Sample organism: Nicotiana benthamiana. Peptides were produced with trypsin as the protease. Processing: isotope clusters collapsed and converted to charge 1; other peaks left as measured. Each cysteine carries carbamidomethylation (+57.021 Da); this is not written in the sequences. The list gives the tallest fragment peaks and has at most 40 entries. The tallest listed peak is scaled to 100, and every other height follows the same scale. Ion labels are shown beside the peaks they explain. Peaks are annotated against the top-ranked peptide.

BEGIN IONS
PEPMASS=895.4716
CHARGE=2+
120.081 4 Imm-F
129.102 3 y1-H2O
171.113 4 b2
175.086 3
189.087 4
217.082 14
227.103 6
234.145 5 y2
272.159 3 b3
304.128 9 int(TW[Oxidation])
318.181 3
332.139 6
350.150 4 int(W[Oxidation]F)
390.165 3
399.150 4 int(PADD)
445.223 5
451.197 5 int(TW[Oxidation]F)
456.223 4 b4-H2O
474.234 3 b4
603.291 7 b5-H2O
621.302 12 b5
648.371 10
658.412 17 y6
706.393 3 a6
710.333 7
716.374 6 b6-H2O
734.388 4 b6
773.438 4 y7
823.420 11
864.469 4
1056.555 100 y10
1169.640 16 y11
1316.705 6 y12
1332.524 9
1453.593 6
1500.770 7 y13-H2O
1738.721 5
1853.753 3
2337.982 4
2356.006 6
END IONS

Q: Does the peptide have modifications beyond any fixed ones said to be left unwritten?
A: Yes. To be listed: oxidation on W4.

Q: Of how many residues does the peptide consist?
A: Number of residues: 16.

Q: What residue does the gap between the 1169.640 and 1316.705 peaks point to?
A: With a residue mass of 147.068, phenylalanine (F) matches the gap of 147.065.

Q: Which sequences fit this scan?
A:
1. GLTW[Oxidation]FIPADDPTLISK [high]

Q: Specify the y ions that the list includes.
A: y2, y6, y7, y10, y11 and y12.

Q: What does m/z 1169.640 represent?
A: The annotation at m/z 1169.640 is y11, which stands for the last 11 residues (IPADDPTLISK), charge 1+.

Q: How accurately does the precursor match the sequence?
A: That is an error of -0.6 ppm, since the calculated m/z is 895.4722.